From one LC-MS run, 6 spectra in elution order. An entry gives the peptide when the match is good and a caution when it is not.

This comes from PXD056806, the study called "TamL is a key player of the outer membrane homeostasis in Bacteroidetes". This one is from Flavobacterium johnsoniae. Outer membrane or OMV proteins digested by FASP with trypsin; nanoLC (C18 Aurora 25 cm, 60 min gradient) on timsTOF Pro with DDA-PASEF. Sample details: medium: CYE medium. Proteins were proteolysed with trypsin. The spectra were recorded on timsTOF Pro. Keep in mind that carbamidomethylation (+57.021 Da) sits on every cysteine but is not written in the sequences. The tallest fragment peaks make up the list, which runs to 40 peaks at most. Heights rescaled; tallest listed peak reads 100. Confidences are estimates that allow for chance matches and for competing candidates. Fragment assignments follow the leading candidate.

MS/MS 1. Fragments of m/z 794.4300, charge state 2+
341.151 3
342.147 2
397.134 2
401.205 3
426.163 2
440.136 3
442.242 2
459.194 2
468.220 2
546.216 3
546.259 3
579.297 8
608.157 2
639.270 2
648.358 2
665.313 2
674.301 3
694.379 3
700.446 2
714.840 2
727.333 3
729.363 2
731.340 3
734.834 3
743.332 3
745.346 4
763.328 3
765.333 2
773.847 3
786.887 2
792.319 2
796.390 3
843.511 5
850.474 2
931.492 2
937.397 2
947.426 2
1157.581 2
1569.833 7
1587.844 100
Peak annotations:
1587.844  prec
843.511  y8
745.346  b8
727.333  b8-H2O
546.216  b6
674.301  b7
Putative peptide: ASGTNDKAGSALNLLR
Confidence: low

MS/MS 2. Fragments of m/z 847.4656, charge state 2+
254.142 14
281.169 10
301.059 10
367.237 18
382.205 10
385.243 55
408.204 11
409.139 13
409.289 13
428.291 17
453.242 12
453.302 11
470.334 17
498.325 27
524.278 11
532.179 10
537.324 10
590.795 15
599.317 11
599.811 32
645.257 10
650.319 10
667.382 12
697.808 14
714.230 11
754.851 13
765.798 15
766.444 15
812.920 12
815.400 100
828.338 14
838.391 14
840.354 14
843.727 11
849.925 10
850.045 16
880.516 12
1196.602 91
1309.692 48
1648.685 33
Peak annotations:
815.400  y7
667.382  b5
408.204  y7^2
Putative peptide: KHKCIIVDDEPLAR
Confidence: low

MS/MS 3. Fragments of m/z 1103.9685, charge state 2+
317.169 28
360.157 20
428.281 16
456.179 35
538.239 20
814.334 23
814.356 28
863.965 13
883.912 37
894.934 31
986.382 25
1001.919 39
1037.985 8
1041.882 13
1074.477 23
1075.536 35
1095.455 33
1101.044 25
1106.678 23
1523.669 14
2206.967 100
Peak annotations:
456.179  b3
1095.455  prec-NH3^2
986.382  b8
814.334  b6
1074.477  y9
Putative peptide: EYYVMQGDFYTQGEYGEK
Confidence: low

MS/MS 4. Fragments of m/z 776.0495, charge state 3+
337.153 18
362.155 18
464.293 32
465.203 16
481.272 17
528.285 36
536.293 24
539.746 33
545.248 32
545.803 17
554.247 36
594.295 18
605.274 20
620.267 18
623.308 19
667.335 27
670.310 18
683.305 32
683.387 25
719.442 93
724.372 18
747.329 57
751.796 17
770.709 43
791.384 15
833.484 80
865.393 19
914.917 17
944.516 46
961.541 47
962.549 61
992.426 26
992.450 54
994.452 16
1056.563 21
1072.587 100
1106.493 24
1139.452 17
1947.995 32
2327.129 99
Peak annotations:
1072.587  y10-NH3
719.442  y7
833.484  y8
747.329  b13^2
992.450  b8
961.541  y9
944.516  y9-NH3
683.305  b12^2
464.293  y4
1106.493  b10
481.272  y9^2
Putative peptide: VDYVHSYQGGMQQNGVVFGLK
Confidence: fairly high
Calculated mass: 2325.1212 Da
Matched intensity: 43%
Cleavages seen: 6 of 20
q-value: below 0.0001
Source protein: CarboxypepD_reg-like domain-containing protein (SAMN05444388_103111, A0A1M5KKC6)
Protein's organism: Flavobacterium johnsoniae
Order not shown by the fragments: V1-Q8, M11-Q12, G15-V17, F18-K21

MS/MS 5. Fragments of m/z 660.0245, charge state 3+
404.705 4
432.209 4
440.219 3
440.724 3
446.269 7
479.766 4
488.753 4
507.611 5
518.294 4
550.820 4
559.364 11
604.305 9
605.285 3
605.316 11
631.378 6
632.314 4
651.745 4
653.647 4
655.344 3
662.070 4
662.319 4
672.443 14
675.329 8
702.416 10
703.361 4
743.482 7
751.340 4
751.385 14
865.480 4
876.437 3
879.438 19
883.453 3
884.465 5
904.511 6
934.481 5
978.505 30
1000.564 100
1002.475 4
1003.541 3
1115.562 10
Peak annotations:
1000.564  y9
978.505  b9
879.438  b8
751.385  b7
672.443  y6
559.364  y5
604.305  b6
446.269  y4
743.482  y7
440.724  b8^2 isotope
440.219  b8^2
Putative peptide: KFAAGEFQVPCALIIGTR
Confidence: fairly high
Calculated mass: 1977.0506 Da
Matched intensity: 61%
Cleavages seen: 8 of 17
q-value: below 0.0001
Order not shown by the fragments: K1-E6, P10-C11, I15-R18

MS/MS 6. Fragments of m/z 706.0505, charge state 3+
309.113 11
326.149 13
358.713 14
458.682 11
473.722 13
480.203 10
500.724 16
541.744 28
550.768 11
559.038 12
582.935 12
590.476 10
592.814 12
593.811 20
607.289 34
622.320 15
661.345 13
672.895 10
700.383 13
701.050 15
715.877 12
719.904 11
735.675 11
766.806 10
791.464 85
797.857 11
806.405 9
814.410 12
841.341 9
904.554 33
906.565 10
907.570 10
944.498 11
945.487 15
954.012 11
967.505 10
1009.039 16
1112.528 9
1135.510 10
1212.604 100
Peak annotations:
1212.604  b11
791.464  y7
904.554  y8
541.744  b10-NH3^2
1009.039  y18^2
700.383  prec-NH3^3
719.904  y13-H2O^2
Putative peptide: VLGKDM[+15.9949]NPNNIITLMSVLK
Confidence: low